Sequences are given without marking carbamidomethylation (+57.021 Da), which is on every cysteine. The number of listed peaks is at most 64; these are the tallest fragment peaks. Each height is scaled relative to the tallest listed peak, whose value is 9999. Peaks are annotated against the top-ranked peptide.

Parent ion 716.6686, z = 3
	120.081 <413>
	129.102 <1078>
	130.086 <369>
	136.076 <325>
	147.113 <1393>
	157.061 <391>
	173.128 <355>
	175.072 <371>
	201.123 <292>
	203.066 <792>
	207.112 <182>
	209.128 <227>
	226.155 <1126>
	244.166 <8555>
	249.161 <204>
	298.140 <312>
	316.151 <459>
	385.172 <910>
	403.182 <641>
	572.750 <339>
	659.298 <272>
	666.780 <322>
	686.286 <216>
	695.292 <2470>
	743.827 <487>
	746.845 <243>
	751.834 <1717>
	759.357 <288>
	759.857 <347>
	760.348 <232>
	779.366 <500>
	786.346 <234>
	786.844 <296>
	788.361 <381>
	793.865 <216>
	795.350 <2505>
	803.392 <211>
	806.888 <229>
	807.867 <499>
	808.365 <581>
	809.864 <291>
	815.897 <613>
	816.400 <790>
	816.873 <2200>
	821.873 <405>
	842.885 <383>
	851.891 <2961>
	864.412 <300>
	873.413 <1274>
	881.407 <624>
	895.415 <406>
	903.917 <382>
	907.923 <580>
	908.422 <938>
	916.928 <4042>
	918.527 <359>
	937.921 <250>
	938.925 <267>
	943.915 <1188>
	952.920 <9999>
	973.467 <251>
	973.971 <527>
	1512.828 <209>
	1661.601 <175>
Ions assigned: 147.113 (y(1) +K), 244.166 (y(2) +P), 759.857 (y(14) 2+), 788.361 (y(15) 2+ +G), 816.873 (y(16) 2+ +G), 873.413 (y(17) 2+ +I), 916.928 (y(18) 2+ +S), 973.467 (y(19) 2+ +L), 203.066 (b(2) +SD), 316.151 (b(3) +L), 403.182 (b(4) +S), 129.102 (y(1)-H2O), 130.086 (y(1)-NH3), 226.155 (y(2)-H2O), 807.867 (y(16)-H2O 2+), 808.365 (y(16)-NH3 2+), 864.412 (y(17)-H2O 2+), 907.923 (y(18)-H2O 2+), 908.422 (y(18)-NH3 2+), 298.140 (b(3)-H2O), 385.172 (b(4)-H2O), 175.072 (a(2)), 173.128 (internal LS-CO), 201.123 (internal LS), 120.081 (immonium F), 136.076 (immonium Y), 973.971 (y(19) 2+ isotope)
Call: SDLSIGGNAGYVLSNVGFDPK with a calcium ion in place of two protons (+37.947 Da); the site is not settled [40%]
Observed mass: 2146.984 Da

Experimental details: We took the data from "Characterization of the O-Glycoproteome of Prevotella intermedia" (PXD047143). The sample was obtained from Prevotella intermedia ATCC 25611 = DSM 20706. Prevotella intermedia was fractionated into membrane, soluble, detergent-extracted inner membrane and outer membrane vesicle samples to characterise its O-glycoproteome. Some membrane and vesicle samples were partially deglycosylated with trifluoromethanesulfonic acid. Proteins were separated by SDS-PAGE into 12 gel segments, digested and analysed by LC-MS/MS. Sample conditions: strain: ATCC 25611. Digestion was done with trypsin. Instrument used: Orbitrap Fusion Lumos.